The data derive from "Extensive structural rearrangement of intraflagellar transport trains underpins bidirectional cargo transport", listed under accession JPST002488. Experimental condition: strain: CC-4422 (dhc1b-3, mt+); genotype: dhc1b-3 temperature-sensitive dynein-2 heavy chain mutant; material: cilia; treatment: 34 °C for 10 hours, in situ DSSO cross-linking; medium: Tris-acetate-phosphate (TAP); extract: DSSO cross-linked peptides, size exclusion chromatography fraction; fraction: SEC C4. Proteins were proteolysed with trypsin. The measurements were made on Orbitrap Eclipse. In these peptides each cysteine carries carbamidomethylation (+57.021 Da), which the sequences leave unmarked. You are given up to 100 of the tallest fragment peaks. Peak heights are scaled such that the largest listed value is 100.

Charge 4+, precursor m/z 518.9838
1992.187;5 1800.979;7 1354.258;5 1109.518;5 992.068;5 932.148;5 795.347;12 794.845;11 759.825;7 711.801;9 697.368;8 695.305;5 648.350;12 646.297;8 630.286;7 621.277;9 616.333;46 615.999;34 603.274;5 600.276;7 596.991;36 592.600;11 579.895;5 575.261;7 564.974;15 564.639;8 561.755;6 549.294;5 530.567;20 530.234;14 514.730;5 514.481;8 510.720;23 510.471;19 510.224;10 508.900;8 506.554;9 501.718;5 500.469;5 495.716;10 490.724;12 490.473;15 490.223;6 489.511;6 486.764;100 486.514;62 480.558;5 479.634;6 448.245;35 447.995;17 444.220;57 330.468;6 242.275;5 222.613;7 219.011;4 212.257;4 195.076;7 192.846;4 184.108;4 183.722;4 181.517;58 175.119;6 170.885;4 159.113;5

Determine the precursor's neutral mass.
Neutral mass = 4 × (m/z − 1.00728) = 2071.906 Da.

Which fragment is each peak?
- y(1) +R, 175.119
- y(4) +PGD, 444.220
- y(4)^2, 222.613
- y(5) +M, 575.261
- y(6) +A, 646.297
- y(10)^2, 561.755
- y(11)^2 +H, 630.286
- y(13)^3 +EE, 506.554
- y(14)^2 +A, 794.845
- y(14)^3, 530.234
- y(17)^3 +SSV, 621.277
- y(18)^4 +P, 490.473
- b(2)-NH3, 195.076
- b(10)-H2O^2, 510.720
- a(2), 184.108
- precursor-H2O^4, 514.481
- precursor-NH3^4, 514.730
- y(18)^4 13C, 490.724
- y(14)^3 13C, 530.567
- y(14)^2 13C, 795.347

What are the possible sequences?
NPSSVAEEHSNKM[Oxidation]AMPGDR (confidence 99%)